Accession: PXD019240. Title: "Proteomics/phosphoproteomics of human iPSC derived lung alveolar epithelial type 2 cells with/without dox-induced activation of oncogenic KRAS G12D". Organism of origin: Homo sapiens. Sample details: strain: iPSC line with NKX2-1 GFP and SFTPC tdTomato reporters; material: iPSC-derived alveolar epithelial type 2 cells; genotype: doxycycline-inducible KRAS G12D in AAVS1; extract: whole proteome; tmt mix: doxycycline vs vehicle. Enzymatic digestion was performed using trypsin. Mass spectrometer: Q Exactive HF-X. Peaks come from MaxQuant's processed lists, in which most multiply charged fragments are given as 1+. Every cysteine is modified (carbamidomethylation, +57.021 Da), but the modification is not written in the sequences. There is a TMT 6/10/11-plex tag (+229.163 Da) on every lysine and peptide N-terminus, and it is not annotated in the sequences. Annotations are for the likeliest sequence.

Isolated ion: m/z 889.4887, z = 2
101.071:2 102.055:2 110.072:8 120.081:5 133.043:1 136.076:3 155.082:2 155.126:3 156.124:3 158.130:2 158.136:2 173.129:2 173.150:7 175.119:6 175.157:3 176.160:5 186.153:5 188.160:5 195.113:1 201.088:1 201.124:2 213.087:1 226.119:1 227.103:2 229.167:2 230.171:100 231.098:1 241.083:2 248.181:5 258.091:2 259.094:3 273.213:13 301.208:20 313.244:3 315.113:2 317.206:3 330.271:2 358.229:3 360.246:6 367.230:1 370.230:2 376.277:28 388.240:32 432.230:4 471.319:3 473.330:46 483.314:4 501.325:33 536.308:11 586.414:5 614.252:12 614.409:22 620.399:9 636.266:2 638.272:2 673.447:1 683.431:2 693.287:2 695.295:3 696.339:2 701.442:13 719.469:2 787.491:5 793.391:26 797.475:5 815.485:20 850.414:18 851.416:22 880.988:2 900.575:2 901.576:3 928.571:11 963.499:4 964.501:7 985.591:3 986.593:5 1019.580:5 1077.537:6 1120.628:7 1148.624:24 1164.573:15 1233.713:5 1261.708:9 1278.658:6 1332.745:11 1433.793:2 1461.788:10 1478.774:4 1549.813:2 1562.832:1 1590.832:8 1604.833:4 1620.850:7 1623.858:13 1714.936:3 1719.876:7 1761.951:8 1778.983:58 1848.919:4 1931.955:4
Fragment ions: 376.277 (y1 +K), 536.308 (y2 +C), 696.339 (y3 +C), 793.391 (y4 +P), 850.414 (y5 +G), 963.499 (y6 +L), 1077.537 (y7 +N), 1164.573 (y8 +S), 301.208 (b1 +A), 388.240 (b2 +S), 501.325 (b3 +L), 614.409 (b4 +L), 701.442 (b5 +S), 815.485 (b6 +N), 928.571 (b7 +L), 985.591 (b8 +G), 370.230 (b2-18), 483.314 (b3-18), 683.431 (b5-18), 797.475 (b6-18), 273.213 (a1), 360.246 (a2), 473.330 (a3), 586.414 (a4), 673.447 (a5), 787.491 (a6), 900.575 (a7), 155.082 (GP internal), 173.129 (SL-28 internal), 201.124 (SL internal), 258.091 (PC internal), 315.113 (GPC internal), 133.043 (imm C(cam)), 230.171 (whole tag)
Candidates:
  ASLLSNLGPCCK [99%]
Cleavages seen: 11 of 11; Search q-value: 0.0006; Protein match: Zinc finger CCCH domain-containing protein 13 (ZC3H13, Q5T200); Position in protein: 1582-1593; Organism: Homo sapiens; Residues whose order the peaks leave open: none